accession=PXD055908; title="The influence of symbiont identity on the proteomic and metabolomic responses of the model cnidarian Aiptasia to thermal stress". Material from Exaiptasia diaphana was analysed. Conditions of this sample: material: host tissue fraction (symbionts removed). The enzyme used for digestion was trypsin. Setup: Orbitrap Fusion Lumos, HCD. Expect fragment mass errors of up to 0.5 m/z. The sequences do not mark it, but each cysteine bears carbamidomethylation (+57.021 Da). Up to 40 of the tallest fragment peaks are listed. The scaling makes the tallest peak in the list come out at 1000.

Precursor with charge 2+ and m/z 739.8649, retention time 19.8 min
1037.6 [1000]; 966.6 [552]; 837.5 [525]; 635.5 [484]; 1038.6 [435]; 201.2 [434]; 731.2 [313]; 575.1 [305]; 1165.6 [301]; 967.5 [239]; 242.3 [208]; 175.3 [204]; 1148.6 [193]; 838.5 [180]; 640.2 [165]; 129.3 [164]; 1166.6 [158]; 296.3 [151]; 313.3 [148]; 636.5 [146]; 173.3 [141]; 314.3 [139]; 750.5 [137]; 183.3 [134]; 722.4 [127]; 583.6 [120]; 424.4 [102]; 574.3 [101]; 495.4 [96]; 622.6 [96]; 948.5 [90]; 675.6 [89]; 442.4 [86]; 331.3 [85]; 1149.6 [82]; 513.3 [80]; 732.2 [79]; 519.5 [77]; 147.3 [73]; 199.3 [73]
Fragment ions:
175.3	y1 +R
635.5	y5
750.5	y6 +D
837.5	y7 +S
966.6	y8 +E
1037.6	y9 +A
519.5	y9²⁺
1165.6	y10 +Q
583.6	y10²⁺
640.2	y11²⁺ +L
675.6	y12²⁺ +A
201.2	b2 +EA
314.3	b3 +L
442.4	b4 +Q
513.3	b5 +A
948.5	y8-H2O
574.3	y10-H2O²⁺
183.3	b2-H2O
296.3	b3-H2O
424.4	b4-H2O
495.4	b5-H2O
173.3	a2
1148.6	y10-NH3 or a11
731.2	precursor-H2O²⁺
636.5	y5 isotope
838.5	y7 isotope
967.5	y8 isotope
1038.6	y9 isotope
1166.6	y10 isotope
Proposed peptide: EALQAESDGFQKR
Probability correct: 0.99
Chemical formula: C62H99N19O23 | Calculated mass: 1477.7161 Da | Mass error: -0.6 ppm | Bond coverage: 9 of 12 | Observed mass: 1477.715 Da